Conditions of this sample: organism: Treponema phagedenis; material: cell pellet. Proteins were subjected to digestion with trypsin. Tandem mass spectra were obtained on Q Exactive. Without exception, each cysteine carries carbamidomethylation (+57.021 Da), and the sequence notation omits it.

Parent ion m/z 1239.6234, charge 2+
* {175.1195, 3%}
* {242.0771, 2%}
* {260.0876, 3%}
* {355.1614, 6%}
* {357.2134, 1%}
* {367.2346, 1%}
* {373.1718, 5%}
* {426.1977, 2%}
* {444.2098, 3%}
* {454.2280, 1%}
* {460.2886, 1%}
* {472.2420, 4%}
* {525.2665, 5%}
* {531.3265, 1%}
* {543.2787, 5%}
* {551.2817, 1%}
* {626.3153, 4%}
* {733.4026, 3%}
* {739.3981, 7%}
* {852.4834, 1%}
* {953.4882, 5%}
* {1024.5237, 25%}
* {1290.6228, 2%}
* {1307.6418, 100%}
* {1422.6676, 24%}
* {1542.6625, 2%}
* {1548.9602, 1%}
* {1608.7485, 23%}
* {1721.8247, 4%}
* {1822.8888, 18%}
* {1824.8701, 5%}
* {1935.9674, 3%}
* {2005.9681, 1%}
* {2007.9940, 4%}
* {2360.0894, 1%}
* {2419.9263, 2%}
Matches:
- DGSLVAITLWDPADAGYAMATLAR - near certain
Formula: C110H172N28O35S | Calculated mass: 2477.2261 Da | Precursor mass error: +2.5 ppm | Explained intensity: 90% | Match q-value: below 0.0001 | Precursor neutral mass: 2477.232 Da | Order not fixed by the main ion series: D1-S3, P12-D14, G16-Y17, A18-M19, T21-A23
Explained peaks:
175.1195  y1
242.0771  b3-H2O
260.0876  b3
355.1614  b4-H2O
357.2134  internal GSLV
373.1718  b4
454.2280  b5-H2O
460.2886  y4
472.2420  b5
525.2665  b6-H2O
531.3265  y5
543.2787  b6
733.4026  y7
739.3981  b8-H2O
852.4834  b9-H2O
953.4882  y9
1024.5237  y10
1290.6228  y13-NH3
1307.6418  y13
1422.6676  y14
1608.7485  y15
1721.8247  y16
1822.8888  y17
1935.9674  y18